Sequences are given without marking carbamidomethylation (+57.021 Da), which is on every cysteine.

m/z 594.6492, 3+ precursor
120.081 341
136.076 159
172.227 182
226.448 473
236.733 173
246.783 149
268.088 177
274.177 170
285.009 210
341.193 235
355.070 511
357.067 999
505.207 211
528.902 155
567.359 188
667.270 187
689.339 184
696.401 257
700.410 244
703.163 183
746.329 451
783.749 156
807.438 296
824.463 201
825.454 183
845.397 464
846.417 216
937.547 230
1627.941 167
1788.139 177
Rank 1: SSHTWFVLQELLGHK (prob. 90%)
Modifications: none; Molecular formula: C83H124N22O22; Error: -0.2 ppm; Intensity explained: 34%; Bonds covered: 6 of 14; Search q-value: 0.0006
Fragment assignments: b(7) = 845.397, b(6) = 746.329, imm F = 120.081, y(7)-NH3 = 807.438, y(6) = 696.401, y(3) = 341.193, y(8) = 937.547, y(7) = 824.463, y(5) = 567.359

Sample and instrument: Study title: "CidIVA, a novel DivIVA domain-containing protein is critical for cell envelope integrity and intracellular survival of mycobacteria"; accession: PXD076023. Sample conditions: organism: Mycobacterium smegmatis; material: cell lysate immunoprecipitate; treatment: anti-FLAG pull-down; time: 12 h growth. The peptides result from digestion with trypsin. Fragment spectra were generated by HCD and measured on orbitrap.